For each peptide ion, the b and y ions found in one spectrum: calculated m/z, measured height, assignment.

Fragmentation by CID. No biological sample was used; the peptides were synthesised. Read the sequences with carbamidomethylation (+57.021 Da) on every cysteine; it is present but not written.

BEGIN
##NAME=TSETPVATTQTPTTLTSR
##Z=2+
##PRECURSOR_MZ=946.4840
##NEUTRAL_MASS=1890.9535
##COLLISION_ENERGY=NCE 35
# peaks
318.130  9 "b3" / 363.199  89 "y3" / 419.177  79 "b4" / 476.283  68 "y4" / 516.230  30 "b5" / 553.296  10 "y10^2"
577.330  46 "y5" / 603.820  6 "y11^2" / 615.298  162 "b6" / 639.338  5 "y12^2" / 678.378  28 "y6" / 686.336  140 "b7"
688.873  8 "y13^2" / 737.399  999 "y14^2" / 775.431  851 "y7" / 787.923  367 "y15^2" / 852.444  102 "y16^2" / 876.479  654 "y8"
888.431  84 "b9" / 1004.537  305 "y9" / 1016.490  177 "b10" / 1105.585  571 "y10" / 1117.537  333 "b11" / 1206.632  610 "y11"
1214.590  14 "b12" / 1277.670  612 "y12" / 1315.638  31 "b13" / 1376.738  52 "y13" / 1416.685  27 "b14" / 1473.791  458 "y14"
1529.769  92 "b15" / 1574.838  17 "y15" / 1630.817  33 "b16" / 1717.849  18 "b17"
END

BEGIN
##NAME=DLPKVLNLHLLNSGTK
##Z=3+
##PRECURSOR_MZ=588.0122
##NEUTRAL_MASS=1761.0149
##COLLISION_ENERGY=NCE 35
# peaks
229.118  31 "b2" / 248.160  7 "y2" / 305.182  9 "y3" / 310.174  2 "y6^2" / 326.171  7 "b3" / 366.716  4 "y7^2"
390.734  3 "b7^2" / 392.214  25 "y4" / 435.246  141 "y8^2" / 447.276  2 "b8^2" / 454.266  5 "b4" / 491.788  35 "y9^2"
506.257  205 "y5" / 515.806  252 "b9^2" / 548.809  73 "y10^2" / 553.334  34 "b5" / 572.348  126 "b10^2" / 605.351  79 "y11^2"
619.341  278 "y6" / 628.890  19 "b11^2" / 654.885  228 "y12^2" / 666.419  47 "b6" / 685.911  29 "b12^2" / 718.933  110 "y13^2"
729.427  8 "b13^2" / 732.425  374 "y7" / 767.459  999 "y14^2" / 780.461  32 "b7" / 808.462  20 "b15^2" / 869.484  83 "y8"
893.545  70 "b8" / 982.568  11 "y9" / 1030.604  6 "b9" / 1096.611  14 "y10" / 1143.688  5 "b10" / 1209.695  12 "y11"
1256.772  1 "b11" / 1308.763  6 "y12" / 1370.815  1 "b12"
END

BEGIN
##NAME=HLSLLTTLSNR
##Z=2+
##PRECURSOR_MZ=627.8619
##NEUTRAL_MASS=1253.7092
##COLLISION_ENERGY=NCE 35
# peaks
251.150  411 "b2" / 289.162  13 "y2" / 295.666  1 "y5^2" / 333.203  1 "b6^2" / 338.182  41 "b3" / 346.190  1 "y6^2"
376.194  67 "y3" / 402.732  1 "y7^2" / 451.266  57 "b4" / 459.274  1 "y8^2" / 483.785  1 "b9^2" / 489.278  60 "y4"
502.790  3 "y9^2" / 559.332  14 "y10^2" / 564.350  158 "b5" / 590.326  87 "y5" / 665.398  42 "b6" / 691.373  277 "y6"
766.446  21 "b7" / 804.457  179 "y7" / 879.530  43 "b8" / 917.541  163 "y8" / 966.562  18 "b9" / 1004.573  999 "y9"
1080.605  8 "b10" / 1117.658  109 "y10"
END

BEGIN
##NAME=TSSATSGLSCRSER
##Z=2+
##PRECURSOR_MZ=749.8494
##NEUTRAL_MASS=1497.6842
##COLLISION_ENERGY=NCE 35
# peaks
276.119  15 "b3" / 304.162  72 "y2" / 347.156  46 "b4" / 391.194  219 "y3" / 448.204  47 "b5" / 454.224  61 "y7^2"
482.735  110 "y8^2" / 526.251  130 "y9^2" / 535.236  57 "b6" / 547.295  61 "y4" / 554.756  121 "b11^2" / 576.775  153 "y10^2"
592.257  67 "b7" / 598.272  66 "b12^2" / 612.294  135 "y11^2" / 655.810  402 "y12^2" / 662.794  84 "b13^2" / 699.326  241 "y13^2"
705.341  261 "b8" / 707.325  115 "y5" / 792.373  45 "b9" / 794.357  96 "y6" / 907.441  19 "y7" / 964.463  120 "y8"
1051.495  90 "y9" / 1108.505  219 "b11" / 1152.543  40 "y10" / 1195.537  103 "b12" / 1223.580  15 "y11" / 1310.612  10 "y12"
1324.580  999 "b13"
END

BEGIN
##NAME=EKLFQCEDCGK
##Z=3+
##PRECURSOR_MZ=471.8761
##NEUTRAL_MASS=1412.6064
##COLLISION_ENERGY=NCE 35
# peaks
147.113  26 "y1" / 182.586  5 "y3^2" / 186.118  13 "b3^2" / 204.134  76 "y2" / 240.100  356 "y4^2" / 258.145  11 "b2"
304.621  60 "y5^2" / 323.682  142 "b5^2" / 364.165  184 "y3" / 371.229  29 "b3" / 384.636  999 "y6^2" / 403.697  33 "b6^2"
448.665  793 "y7^2" / 468.218  1 "b7^2" / 479.192  901 "y4" / 518.297  90 "b4" / 522.200  402 "y8^2" / 525.732  46 "b8^2"
578.742  867 "y9^2" / 608.234  907 "y5" / 634.258  37 "b10^2" / 642.789  64 "y10^2" / 646.356  62 "b5" / 768.265  810 "y6"
806.387  5 "b6" / 896.324  3 "y7" / 935.429  1 "b7" / 1050.456  1 "b8" / 1156.476  1 "y9"
END